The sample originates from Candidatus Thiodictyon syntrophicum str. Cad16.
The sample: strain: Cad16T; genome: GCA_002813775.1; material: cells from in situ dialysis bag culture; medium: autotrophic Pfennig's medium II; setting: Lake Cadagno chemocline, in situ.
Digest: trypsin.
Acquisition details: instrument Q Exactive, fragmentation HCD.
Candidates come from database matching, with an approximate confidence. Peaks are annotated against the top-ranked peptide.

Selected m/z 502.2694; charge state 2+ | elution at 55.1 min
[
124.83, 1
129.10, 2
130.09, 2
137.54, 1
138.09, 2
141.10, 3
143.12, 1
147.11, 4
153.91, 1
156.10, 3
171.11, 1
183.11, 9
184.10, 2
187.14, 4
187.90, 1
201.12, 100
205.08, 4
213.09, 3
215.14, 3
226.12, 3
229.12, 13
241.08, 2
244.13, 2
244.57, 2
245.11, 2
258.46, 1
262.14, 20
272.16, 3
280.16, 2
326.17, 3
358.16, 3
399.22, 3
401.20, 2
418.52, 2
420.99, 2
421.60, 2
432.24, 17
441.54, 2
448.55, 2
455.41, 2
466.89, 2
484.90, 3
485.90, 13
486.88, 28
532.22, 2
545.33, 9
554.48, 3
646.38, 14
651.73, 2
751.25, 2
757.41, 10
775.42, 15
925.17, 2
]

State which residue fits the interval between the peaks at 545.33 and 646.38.
Delta = 101.05; match: threonine (T) (residue mass 101.05).

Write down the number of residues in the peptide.
Number of residues: 9.

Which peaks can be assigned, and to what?
y1-H2O = 129.10, y1-NH3 = 130.09, internal-LG-CO = 143.12, y1 = 147.11, internal-LG = 171.11, internal-TL-CO = 187.14, a2 = 201.12, internal-TL = 215.14, b2 = 229.12, y2-H2O = 244.13, y2-NH3 = 245.11, y2 = 262.14, internal-TLG = 272.16, b3 = 358.16, internal-LGID = 399.22, internal-ETLG = 401.20, y4 = 432.24, y5 = 545.33, y6 = 646.38, y7-H2O = 757.41, y7 = 775.42

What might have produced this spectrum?
  DLETLGIDK (confidence 99%)

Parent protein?
Adenosine kinase (THSYN_07455, A0A2K8U5I3), residues 24 to 32.

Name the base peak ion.
The signal at m/z 201.12 is annotated a2: the first 2 residues (DL), charge 1+, minus CO.

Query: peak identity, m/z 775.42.
For m/z 775.42, the assignment is y7: the last 7 residues (ETLGIDK), charge 1+.

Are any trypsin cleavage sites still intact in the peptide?
Zero missed sites.